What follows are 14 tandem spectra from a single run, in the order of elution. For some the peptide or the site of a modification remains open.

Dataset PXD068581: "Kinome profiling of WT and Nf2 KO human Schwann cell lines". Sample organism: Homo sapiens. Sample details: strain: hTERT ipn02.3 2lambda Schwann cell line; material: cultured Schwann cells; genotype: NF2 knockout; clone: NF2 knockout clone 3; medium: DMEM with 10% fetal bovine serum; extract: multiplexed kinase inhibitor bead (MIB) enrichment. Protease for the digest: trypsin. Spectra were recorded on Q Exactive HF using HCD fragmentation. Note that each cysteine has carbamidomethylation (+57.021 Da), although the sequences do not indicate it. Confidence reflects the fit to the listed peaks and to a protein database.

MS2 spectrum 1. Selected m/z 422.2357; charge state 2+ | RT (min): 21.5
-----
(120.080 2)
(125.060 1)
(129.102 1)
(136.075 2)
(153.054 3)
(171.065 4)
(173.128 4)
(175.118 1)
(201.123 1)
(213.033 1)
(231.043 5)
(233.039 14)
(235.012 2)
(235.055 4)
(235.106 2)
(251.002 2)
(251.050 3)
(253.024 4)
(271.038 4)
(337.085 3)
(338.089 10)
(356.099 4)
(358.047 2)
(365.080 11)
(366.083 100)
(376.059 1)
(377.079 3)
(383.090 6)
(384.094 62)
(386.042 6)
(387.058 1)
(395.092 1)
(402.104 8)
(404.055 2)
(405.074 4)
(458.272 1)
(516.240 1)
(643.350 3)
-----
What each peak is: -
Interpretation: no peptide assigned
Neutral mass: 842.457 Da

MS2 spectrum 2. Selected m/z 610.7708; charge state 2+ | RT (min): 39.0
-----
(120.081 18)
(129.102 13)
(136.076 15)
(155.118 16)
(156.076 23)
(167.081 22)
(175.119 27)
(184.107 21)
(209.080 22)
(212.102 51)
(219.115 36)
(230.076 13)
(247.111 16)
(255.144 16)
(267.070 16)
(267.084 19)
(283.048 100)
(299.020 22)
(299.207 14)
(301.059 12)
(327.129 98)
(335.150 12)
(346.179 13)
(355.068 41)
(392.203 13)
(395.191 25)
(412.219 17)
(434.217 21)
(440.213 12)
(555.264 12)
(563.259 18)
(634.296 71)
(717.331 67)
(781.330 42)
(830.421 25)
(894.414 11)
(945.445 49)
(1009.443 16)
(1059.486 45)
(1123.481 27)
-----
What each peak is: 175.119 -> y1 +R | 335.150 -> y2 +C | 434.217 -> y3 +V | 563.259 -> y4 +E | 634.296 -> y5 +A | 781.330 -> y6 +M[+15.9949] | 894.414 -> y7 +I | 1009.443 -> y8 +D | 1123.481 -> y9 +N | 212.102 -> b2 +PN | 327.129 -> b3 +D | 440.213 -> b4 +I | 717.331 -> y6-CH4SO | 830.421 -> y7-CH4SO | 945.445 -> y8-CH4SO | 1059.486 -> y9-CH4SO | 184.107 -> a2 | 412.219 -> a4
Interpretation: PNDIM[+15.9949]AEVCR
Chance of being right: 99%
Also possible: none in contention
PTMs: oxidation on M5 | Source protein: 5'-AMP-activated protein kinase catalytic subunit alpha-1 (PRKAA1, Q13131) | Species: Homo sapiens | Neutral mass: 1219.527 Da

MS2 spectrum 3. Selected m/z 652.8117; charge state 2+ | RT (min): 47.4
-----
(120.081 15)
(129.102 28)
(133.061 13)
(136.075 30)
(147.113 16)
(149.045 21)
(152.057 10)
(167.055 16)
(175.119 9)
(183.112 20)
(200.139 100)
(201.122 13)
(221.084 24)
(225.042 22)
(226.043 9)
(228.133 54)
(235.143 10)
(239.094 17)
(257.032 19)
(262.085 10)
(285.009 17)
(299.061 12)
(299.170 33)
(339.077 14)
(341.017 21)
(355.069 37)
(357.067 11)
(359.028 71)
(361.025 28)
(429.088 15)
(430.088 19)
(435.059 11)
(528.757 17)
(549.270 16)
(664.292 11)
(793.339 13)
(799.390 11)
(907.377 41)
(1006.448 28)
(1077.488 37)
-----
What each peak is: 147.113 -> y1 +K | 549.270 -> y4 +CEL | 664.292 -> y5 +D | 793.339 -> y6 +E | 907.377 -> y7 +N | 1006.448 -> y8 +V | 1077.488 -> y9 +A | 228.133 -> b2 +NL | 299.170 -> b3 +A | 129.102 -> y1-H2O | 200.139 -> a2
Interpretation: NLAVNEDCELK
Chance of being right: 99%
Also possible: none in contention
PTMs: only the fixed ones | Neutral mass: 1303.609 Da | Cleavage: one end was not made by the enzyme

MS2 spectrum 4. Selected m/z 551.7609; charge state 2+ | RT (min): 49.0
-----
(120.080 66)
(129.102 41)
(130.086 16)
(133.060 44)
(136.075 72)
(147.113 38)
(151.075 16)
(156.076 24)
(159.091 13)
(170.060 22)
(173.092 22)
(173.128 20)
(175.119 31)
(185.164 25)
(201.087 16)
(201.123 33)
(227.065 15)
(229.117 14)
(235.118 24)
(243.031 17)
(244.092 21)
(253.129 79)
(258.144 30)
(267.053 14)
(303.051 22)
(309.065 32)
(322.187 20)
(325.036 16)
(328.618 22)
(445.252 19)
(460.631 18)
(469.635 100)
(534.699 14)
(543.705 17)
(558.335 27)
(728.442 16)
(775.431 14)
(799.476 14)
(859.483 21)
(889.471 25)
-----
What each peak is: 156.076 -> y1 +H | 253.129 -> y2 +P | 258.144 -> b3 +SGL | 235.118 -> y2-H2O | 120.080 -> imm(F)
Interpretation: SGLFTNTEPH
Chance of being right: 45%
Also possible: other, 55%
Neutral mass: 1101.507 Da

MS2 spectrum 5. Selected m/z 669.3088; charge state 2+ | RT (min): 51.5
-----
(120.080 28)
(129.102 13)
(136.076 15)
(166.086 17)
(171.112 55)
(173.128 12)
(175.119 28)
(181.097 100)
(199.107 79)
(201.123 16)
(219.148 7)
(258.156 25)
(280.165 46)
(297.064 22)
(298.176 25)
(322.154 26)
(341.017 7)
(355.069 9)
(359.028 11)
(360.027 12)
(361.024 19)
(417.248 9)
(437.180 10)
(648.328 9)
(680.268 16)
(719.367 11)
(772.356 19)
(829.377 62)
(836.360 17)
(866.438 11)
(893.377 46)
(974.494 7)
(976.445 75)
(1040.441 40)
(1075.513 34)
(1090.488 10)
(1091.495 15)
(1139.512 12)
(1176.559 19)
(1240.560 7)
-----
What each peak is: 175.119 -> y1 +R | 322.154 -> y2 +M[+15.9949] | 437.180 -> y3 +D | 680.268 -> y5 +QD | 836.360 -> y7 +GV | 893.377 -> y8 +G | 1040.441 -> y9 +F | 1139.512 -> y10 +V | 1240.560 -> y11 +T | 199.107 -> b2 +PT | 298.176 -> b3 +V | 258.156 -> y2-CH4SO | 772.356 -> y7-CH4SO | 829.377 -> y8-CH4SO | 976.445 -> y9-CH4SO | 1075.513 -> y10-CH4SO | 1176.559 -> y11-CH4SO | 181.097 -> b2-H2O | 280.165 -> b3-H2O | 171.112 -> a2 | 173.128 -> internal-TV-CO | 201.123 -> internal-TV | 120.080 -> imm(F)
Interpretation: PTVFGGVQDDM[+15.9949]R
Chance of being right: 99%
Also possible: none in contention
PTMs: oxidation on M11 | Source protein: Aldehyde dehydrogenase X, mitochondrial (ALDH1B1, P30837) | Species: Homo sapiens | Neutral mass: 1336.603 Da

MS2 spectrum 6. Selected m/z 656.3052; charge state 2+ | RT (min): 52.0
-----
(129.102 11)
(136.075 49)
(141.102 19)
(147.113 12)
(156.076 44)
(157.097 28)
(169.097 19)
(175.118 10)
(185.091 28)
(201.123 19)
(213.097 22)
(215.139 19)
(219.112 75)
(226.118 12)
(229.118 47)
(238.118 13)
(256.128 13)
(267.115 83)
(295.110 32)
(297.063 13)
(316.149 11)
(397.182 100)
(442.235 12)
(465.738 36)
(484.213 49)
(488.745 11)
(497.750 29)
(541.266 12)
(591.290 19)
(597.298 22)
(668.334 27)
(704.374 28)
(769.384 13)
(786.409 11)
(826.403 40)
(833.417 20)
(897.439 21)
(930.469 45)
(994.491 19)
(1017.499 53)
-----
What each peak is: 147.113 -> y1 +K | 591.290 -> y5 | 704.374 -> y6 +L | 833.417 -> y7 +E | 930.469 -> y8 +P | 465.738 -> y8 2+ | 1017.499 -> y9 +S | 295.110 -> b2 +YM | 129.102 -> y1-H2O | 267.115 -> a2 | 136.075 -> imm(Y)
Interpretation: YMSPELCQGVK
Chance of being right: 99%
Also possible: none in contention
PTMs: only the fixed ones | Source protein: Serine/threonine-protein kinase Nek9 (NEK9, Q8TD19) | Species: Homo sapiens | Neutral mass: 1310.596 Da | Cleavage: one end was not made by the enzyme

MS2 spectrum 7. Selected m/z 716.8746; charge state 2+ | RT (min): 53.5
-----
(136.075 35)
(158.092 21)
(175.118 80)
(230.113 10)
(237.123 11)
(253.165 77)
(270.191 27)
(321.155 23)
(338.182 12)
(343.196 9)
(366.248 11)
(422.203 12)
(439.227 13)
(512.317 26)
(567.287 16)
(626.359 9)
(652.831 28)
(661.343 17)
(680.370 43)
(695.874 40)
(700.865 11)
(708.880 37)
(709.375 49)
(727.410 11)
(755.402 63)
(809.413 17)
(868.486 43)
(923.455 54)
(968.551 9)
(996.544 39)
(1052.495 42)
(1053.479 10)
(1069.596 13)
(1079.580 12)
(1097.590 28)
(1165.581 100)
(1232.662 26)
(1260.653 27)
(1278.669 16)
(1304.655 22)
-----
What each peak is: 343.196 -> b4 | 809.413 -> b9-NH3
Interpretation: ISAAIQANGEMVTK
Chance of being right: 35%
Also possible: KRNQNSQISTEK, 10%; other, 55%
Neutral mass: 1431.735 Da

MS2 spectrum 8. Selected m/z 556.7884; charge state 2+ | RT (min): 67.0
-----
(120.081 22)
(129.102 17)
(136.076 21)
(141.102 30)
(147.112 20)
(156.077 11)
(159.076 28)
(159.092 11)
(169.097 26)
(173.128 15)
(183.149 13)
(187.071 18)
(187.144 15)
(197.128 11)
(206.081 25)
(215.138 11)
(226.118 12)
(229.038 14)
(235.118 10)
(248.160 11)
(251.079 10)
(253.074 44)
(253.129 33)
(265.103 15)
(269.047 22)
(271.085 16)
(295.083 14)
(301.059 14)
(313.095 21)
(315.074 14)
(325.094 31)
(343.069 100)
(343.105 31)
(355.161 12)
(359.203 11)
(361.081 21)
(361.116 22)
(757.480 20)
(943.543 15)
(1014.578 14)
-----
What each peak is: 156.077 -> y1 +H | 253.129 -> y2 +P | 215.138 -> b2 +LT | 235.118 -> y2-H2O | 197.128 -> b2-H2O | 187.144 -> a2 | 120.081 -> imm(F)
Interpretation: LTVNGFVEPH
Chance of being right: 65%
Also possible: other, 35%
Neutral mass: 1111.562 Da

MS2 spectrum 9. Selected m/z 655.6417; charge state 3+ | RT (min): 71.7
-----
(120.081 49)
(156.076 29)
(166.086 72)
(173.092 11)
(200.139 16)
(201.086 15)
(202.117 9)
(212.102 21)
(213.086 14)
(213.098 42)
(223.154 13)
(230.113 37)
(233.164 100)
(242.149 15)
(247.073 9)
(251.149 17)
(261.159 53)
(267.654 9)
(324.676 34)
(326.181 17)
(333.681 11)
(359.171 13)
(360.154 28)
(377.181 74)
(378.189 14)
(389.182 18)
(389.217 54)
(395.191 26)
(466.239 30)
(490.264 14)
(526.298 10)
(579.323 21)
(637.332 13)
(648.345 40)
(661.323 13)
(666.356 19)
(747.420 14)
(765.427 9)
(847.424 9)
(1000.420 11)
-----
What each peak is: 156.076 -> y1 +H | 213.098 -> y2 +G | 326.181 -> y3 +L | 526.298 -> y5 +SL | 1000.420 -> y9 | 251.149 -> b2 +HI | 466.239 -> b4 +SQ | 579.323 -> b5 +I | 666.356 -> b6 +S | 333.681 -> b6 2+ | 765.427 -> b7 +V | 637.332 -> y6-H2O | 648.345 -> b6-H2O | 324.676 -> b6-H2O 2+ | 747.420 -> b7-H2O | 223.154 -> a2
Interpretation: HISQISVAEDDDESLLGH
Chance of being right: 99%
Also possible: none in contention
PTMs: none | Source protein: Adenosine 5'-monophosphoramidase HINT1 (HINT1, P49773) | Species: Homo sapiens | Neutral mass: 1963.903 Da | Cleavage: one end was not made by the enzyme

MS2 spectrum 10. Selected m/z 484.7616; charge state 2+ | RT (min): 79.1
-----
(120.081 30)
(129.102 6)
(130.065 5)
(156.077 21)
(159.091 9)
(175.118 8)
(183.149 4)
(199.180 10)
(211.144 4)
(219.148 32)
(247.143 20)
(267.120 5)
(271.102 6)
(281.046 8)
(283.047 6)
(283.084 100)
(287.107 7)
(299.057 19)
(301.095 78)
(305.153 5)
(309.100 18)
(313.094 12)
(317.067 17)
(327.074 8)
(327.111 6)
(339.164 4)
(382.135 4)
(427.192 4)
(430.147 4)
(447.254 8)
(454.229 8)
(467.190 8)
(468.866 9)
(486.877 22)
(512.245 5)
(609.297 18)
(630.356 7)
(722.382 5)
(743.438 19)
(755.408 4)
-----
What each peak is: 156.077 -> y1 +H | 271.102 -> y2 +D | 512.245 -> y4 +LQ | 609.297 -> y5 +P | 305.153 -> y5 2+ | 722.382 -> y6 +L | 247.143 -> b2 +FV | 382.135 -> y3-NH3 | 219.148 -> a2 | 454.229 -> internal-PLQD | 120.081 -> imm(F)
Interpretation: FVLPLQDH
Chance of being right: 99%
Also possible: none in contention
PTMs: none | Source protein: Coatomer subunit beta (COPB1, P53618) | Species: Homo sapiens | Neutral mass: 967.509 Da | Cleavage: one end was not made by the enzyme

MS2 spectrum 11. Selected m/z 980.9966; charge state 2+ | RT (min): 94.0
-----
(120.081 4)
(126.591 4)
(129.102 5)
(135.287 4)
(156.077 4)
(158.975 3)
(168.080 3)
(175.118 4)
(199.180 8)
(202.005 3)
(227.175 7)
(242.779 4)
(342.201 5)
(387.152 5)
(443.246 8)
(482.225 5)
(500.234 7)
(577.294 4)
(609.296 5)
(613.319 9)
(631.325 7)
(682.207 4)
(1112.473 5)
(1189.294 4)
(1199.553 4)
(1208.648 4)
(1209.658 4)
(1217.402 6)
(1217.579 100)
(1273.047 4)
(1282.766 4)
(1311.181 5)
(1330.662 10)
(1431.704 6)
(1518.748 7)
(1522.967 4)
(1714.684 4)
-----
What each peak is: 175.118 -> y1 +R | 1217.579 -> y11 | 609.296 -> y11 2+ | 1330.662 -> y12 +I | 1431.704 -> y13 +T | 1518.748 -> y14 +S | 227.175 -> b2 +LL | 342.201 -> b3 +D | 443.246 -> b4 +T | 631.325 -> b6 +ST | 1199.553 -> y11-H2O | 613.319 -> b6-H2O | 199.180 -> a2
Interpretation: LLDTSTIPAEELTMSPSR
Chance of being right: 90%
Also possible: none in contention
PTMs: none | Source protein: STE20-related kinase adapter protein alpha (STRADA, Q7RTN6) | Species: Homo sapiens | Neutral mass: 1959.979 Da | Cleavage: one end was not made by the enzyme

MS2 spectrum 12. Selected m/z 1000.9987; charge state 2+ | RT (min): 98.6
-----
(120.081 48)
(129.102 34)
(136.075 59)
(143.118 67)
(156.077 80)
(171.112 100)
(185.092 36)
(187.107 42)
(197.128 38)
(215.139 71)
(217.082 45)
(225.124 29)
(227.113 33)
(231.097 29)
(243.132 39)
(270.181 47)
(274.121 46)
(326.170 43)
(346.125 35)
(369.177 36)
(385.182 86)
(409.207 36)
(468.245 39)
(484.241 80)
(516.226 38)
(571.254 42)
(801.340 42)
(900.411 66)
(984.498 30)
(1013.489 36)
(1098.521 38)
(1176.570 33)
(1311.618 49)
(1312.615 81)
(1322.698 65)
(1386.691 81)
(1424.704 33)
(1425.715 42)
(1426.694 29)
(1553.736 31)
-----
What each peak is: 571.254 -> y4 | 801.340 -> y6 +TE | 900.411 -> y7 +V | 1013.489 -> y8 +I | 1176.570 -> y9 +Y | 1386.691 -> y11 +PI | 171.112 -> b2 +AV | 270.181 -> b3 +V | 129.102 -> y1-H2O | 1322.698 -> y11-CH4SO | 468.245 -> b5-H2O | 143.118 -> a2 | 346.125 -> internal-SEE | 136.075 -> imm(Y)
Interpretation: AVVSEEPIYIVTEYM[+15.9949]NK
Chance of being right: 99%
Also possible: none in contention
PTMs: oxidation on M15 | Source protein: Tyrosine-protein kinase Fyn (FYN, P06241) | Species: Homo sapiens | Neutral mass: 1999.983 Da | Cleavage: one end was not made by the enzyme

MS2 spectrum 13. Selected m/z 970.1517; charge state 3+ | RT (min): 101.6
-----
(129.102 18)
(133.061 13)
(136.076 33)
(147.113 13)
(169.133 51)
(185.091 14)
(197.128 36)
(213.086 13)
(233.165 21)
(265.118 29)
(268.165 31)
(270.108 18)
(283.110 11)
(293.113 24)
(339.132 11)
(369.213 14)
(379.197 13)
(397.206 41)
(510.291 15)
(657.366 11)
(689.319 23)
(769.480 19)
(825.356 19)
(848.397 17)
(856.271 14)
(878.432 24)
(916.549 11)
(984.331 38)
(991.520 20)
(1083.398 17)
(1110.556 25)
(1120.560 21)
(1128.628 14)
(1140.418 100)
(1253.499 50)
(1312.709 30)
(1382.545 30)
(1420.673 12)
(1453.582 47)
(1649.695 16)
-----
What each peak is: 147.113 -> y1 +K | 769.480 -> y7 | 916.549 -> y8 +F | 1128.628 -> y10 +PD | 1312.709 -> y12 +PS | 1110.556 -> b13 | 129.102 -> y1-H2O
Interpretation: APPPPSSPPPGGAPDGSEPSPDFPALLVEK picked at isotope +1
Chance of being right: 60%
Also possible: other, 40%
Neutral mass: 2907.433 Da (M+1 peak)

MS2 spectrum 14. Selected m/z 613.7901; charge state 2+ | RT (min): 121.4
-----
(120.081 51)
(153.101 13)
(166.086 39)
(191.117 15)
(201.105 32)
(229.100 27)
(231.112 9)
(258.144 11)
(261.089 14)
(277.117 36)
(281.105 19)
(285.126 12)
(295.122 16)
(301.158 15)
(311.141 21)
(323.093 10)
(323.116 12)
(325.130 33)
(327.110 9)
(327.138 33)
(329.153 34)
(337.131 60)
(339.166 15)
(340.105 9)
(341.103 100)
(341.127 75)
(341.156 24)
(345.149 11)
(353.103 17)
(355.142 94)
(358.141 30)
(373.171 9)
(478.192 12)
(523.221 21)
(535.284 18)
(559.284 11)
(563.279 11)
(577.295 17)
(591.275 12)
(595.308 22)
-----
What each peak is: 166.086 -> y1 +F | 523.221 -> y4 +PME | 478.192 -> b5 | 591.275 -> b6 +I | 277.117 -> y2-H2O | 201.105 -> b2-H2O | 191.117 -> a2 | 563.279 -> a6 | 258.144 -> internal-SGI | 358.141 -> internal-PME | 373.171 -> internal-DSGI | 120.081 -> imm(F)
Interpretation: AFDSGIIPMEF
Chance of being right: 85%
Also possible: other, 15%
PTMs: none | Source protein: ATP-citrate synthase (ACLY, P53396) | Species: Homo sapiens | Neutral mass: 1225.566 Da | Cleavage: one end was not made by the enzyme